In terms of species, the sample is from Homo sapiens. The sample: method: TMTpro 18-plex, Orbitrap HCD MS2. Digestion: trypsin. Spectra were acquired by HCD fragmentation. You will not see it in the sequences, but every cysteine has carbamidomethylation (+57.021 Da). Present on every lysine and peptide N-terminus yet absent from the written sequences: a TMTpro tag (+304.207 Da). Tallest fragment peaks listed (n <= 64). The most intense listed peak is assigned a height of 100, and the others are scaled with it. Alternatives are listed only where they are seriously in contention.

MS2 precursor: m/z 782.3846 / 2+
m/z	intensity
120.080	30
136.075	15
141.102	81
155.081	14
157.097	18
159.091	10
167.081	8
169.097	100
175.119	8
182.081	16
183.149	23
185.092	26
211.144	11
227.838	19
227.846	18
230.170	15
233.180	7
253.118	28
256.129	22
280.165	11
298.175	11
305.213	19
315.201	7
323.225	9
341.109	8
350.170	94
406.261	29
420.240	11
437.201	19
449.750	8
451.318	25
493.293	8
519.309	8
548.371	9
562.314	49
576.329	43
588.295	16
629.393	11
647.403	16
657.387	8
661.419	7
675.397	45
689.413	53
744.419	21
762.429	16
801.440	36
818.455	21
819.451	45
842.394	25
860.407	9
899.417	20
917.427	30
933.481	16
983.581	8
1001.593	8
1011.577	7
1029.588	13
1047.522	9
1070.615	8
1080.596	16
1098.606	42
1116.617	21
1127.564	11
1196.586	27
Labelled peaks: 350.17 = y3, 562.31 = b3-H3PO4, 819.45 = b6-H3PO4, 675.40 = b4-H3PO4, 917.43 = b6, 406.26 = b1, 253.12 = y2, 1196.59 = b9-H2O, 842.39 = b5-H2O, 256.13 = int(SPA), 1116.62 = b9-H3PO4, 899.42 = b6-H2O, 437.20 = y4, 305.21 = whole tag, 182.08 = y1, 762.43 = b5-H3PO4, 136.08 = immonium Y, 1029.59 = b8-H3PO4, 1127.56 = b8, 280.17 = int(PLS-H2O), 298.18 = int(PLS), 860.41 = b5, 493.29 = b2
Call: TSS(ph)ISGPLSPAY (confidence 0.98)
Formula: C60[13C]7H108N13[15N]2O25P | Calculated mass: 1562.7554 Da | Precursor error: -0.5 ppm | Backbone bonds with an ion: 8 of 11 | Protein: Isoform 2 of Spectrin beta chain, non-erythrocytic 1 (SPTBN1, Q01082-3) | Protein positions: 6-17 | Cleavage: one end was not made by the enzyme | Order not shown by the fragments: S3-S5, P7-L8